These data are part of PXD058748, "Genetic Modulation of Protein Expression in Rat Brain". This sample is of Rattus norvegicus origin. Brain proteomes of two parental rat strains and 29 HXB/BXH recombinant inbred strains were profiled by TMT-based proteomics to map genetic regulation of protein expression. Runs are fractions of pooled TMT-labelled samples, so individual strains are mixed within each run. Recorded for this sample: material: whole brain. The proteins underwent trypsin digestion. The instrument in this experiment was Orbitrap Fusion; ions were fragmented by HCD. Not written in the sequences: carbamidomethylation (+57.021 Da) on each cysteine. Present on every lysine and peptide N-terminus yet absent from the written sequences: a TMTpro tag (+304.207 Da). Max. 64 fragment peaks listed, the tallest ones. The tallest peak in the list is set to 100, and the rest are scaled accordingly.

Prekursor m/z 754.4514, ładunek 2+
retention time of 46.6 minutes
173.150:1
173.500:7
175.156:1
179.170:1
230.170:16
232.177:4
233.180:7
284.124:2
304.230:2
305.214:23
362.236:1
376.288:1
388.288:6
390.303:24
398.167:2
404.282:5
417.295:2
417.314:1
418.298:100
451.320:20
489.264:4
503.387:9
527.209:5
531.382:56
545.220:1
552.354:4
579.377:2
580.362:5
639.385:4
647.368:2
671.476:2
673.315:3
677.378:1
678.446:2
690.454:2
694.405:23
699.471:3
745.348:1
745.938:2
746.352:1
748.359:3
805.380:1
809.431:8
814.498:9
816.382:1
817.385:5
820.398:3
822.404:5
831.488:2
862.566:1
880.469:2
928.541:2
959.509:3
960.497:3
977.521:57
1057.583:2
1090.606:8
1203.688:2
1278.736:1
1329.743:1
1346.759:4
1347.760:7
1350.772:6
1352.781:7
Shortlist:
1. LIPADNEK (0.99)
Modified residues: only the fixed ones; Elemental formula: C55[13C]14H116N12[15N]4O20; Monoisotopic mass: 1506.8903 Da; Mass error: -1.4 ppm; Bonds covered: 7 of 7; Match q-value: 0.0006; Species: Rattus norvegicus; Precursor neutral mass: 1506.888 Da; Order not shown by the fragments: none
Ions assigned: PAD internal = 284.124; tag ion = 305.214; a(1) = 390.303; PADN internal = 398.167; b(1) = 418.298; y(1) = 451.320; y(6)^2 = 489.264; a(2) = 503.387; PADNE internal = 527.209; b(2) = 531.382; y(2) = 580.362; a(4) = 671.476; y(3)-NH3 = 677.378; y(3) = 694.405; b(4) = 699.471; parent-NH3^2 = 745.938; y(4) = 809.431; b(5) = 814.498; y(5) = 880.469; b(6) = 928.541; y(6)-H2O = 959.509; y(6)-NH3 = 960.497; y(6) = 977.521; b(7) = 1057.583; y(7) = 1090.606